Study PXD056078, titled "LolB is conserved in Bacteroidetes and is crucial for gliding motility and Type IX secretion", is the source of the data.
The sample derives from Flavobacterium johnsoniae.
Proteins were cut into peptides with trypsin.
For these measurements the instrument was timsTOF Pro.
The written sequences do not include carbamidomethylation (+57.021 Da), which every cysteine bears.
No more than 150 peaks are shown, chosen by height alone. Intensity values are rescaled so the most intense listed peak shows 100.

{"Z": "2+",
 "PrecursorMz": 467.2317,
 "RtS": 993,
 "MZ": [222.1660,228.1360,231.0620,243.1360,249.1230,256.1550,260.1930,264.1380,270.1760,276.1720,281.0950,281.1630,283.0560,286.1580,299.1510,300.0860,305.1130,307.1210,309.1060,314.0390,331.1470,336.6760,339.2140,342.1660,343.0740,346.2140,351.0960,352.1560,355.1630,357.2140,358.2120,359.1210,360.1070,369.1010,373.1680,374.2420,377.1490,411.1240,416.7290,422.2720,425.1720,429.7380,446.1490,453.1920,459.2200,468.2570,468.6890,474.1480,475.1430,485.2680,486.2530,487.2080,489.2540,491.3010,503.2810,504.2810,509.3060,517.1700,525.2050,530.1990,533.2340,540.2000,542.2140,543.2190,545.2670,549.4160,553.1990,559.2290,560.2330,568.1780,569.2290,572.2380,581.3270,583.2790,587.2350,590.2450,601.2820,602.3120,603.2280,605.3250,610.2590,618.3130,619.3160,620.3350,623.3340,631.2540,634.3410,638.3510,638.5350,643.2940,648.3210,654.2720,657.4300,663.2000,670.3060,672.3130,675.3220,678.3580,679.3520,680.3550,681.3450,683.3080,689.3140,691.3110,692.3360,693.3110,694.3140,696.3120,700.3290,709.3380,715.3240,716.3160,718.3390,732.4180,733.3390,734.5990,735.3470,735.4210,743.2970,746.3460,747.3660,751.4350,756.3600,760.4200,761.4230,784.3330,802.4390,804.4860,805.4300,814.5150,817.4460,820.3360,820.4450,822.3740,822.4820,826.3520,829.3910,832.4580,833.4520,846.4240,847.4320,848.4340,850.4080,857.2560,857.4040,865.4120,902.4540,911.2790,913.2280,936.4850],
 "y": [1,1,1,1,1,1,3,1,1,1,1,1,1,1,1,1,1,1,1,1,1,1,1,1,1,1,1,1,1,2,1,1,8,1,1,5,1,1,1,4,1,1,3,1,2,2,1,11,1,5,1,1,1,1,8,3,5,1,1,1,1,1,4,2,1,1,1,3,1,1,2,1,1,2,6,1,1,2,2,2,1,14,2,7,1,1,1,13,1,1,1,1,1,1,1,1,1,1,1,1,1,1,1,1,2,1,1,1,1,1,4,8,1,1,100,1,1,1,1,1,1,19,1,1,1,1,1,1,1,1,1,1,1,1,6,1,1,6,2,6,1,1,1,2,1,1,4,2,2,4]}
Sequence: SLDDENLK
Certainty: almost certain, 99%
Molecular formula: C38H64N10O17; Monoisotopic mass: 932.4451 Da; Mass error: +4.0 ppm; Share of listed intensity explained: 51%; Protein match: TonB-dependent receptor, plug (Fjoh_1438, A5FJZ8); Taxon: Flavobacterium johnsoniae; Observed mass: 932.449 Da
What each peak is:
int NL: 228.1360
int DD: 231.0620
y3-NH3: 357.2140
int DEN: 359.1210
int DDE: 360.1070
y3: 374.2420
int DDEN: 474.1480
y4-H2O: 485.2680
y4-NH3: 486.2530
y4: 503.2810
y4 isotope: 504.2810
b5-H2O: 542.2140
b5-H2O isotope: 543.2190
y5-NH3: 601.2820
y5: 618.3130
y5 isotope: 619.3160
y6-H2O: 715.3240
y6-NH3: 716.3160
y6: 733.3390
y7-NH3: 829.3910
y7: 846.4240
y7 isotope: 847.4320
y7 2nd isotope: 848.4340